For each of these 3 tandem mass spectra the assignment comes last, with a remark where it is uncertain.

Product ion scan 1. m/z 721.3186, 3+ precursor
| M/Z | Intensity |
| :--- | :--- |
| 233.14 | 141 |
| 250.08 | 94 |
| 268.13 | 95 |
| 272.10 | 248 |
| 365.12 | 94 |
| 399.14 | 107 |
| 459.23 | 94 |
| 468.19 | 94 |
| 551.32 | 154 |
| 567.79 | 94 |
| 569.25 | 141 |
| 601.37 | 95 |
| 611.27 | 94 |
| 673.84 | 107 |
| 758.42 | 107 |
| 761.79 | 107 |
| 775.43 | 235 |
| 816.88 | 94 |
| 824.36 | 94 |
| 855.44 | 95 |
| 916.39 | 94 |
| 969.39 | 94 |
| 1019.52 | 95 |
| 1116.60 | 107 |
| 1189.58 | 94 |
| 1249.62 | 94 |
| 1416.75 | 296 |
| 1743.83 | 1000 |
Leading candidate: [Acetyl]-SSSDPDDAPDGGEDSPLFRR
How sure: probable
Peaks accounted for:
* 775.43 = y6
* 1019.52 = y8
* 567.79 = y10^2+
* 1416.75 = y13
* 824.36 = y15^2+
* 1743.83 = y16
* 916.39 = b18^2+
* 758.42 = y6-NH3
* 1116.60 = y10-NH3

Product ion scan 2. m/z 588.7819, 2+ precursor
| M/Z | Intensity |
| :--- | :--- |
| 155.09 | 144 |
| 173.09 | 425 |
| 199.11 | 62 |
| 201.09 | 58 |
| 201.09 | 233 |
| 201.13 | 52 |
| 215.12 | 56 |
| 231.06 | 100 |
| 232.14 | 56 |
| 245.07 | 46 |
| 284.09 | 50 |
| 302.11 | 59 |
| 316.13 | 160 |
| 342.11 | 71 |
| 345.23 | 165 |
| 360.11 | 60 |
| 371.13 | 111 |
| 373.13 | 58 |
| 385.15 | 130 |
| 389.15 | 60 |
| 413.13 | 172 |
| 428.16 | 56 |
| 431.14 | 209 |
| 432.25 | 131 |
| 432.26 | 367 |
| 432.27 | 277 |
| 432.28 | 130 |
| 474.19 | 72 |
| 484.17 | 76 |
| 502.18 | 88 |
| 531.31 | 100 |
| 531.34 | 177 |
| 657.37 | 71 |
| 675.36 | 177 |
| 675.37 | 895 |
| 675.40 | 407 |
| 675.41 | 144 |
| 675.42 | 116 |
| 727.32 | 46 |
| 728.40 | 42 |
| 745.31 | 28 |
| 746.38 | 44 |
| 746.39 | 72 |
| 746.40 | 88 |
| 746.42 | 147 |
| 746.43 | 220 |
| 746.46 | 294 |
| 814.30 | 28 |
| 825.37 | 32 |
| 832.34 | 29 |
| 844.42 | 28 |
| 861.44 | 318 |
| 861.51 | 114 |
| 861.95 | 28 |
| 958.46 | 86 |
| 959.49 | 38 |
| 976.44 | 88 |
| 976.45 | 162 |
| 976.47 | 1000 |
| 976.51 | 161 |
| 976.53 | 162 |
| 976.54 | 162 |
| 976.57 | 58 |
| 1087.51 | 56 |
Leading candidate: SLTEAEERNQ
How sure: possible
Peaks accounted for:
* 675.37 = y5
* 746.46 = y6
* 976.47 = y8
* 201.09 = b2
* 302.11 = b3
* 431.14 = b4
* 502.18 = b5
* 657.37 = y5-H2O
* 958.46 = y8-H2O
* 284.09 = b3-H2O
* 173.09 = a2

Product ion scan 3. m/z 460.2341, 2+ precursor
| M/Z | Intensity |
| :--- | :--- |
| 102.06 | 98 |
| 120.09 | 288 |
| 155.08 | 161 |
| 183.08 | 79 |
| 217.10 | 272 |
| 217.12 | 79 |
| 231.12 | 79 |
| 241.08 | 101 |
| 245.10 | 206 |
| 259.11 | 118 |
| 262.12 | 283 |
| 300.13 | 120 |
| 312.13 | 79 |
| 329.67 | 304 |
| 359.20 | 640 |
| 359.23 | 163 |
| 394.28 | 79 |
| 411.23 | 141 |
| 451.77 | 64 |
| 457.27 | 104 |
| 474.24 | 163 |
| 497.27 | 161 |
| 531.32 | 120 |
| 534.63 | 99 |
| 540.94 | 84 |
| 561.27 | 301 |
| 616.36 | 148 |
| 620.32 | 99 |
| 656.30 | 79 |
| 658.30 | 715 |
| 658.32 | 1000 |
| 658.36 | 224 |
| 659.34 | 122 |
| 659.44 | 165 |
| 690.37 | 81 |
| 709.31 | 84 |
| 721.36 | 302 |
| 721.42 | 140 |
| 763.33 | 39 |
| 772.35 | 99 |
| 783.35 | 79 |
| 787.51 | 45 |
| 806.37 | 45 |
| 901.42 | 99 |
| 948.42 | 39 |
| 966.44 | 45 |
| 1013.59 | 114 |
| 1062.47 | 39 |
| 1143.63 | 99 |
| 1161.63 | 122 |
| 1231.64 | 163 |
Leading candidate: M[Oxidation]NPSDLVK
How sure: likely
Peaks accounted for:
* 359.20 = y3
* 474.24 = y4
* 561.27 = y5
* 658.32 = y6
* 329.67 = y6^2+
* 772.35 = y7
* 262.12 = b2
* 457.27 = y4-NH3
* 245.10 = b2-NH3
* 656.30 = b6-H2O
* 120.09 = a1

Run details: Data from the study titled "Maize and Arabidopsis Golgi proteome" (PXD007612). Organisms in this study: Arabidopsis thaliana and Zea mays. Digestion of the proteins employed trypsin. Measured on TripleTOF 5600. Fragment tolerance: 0.5 m/z.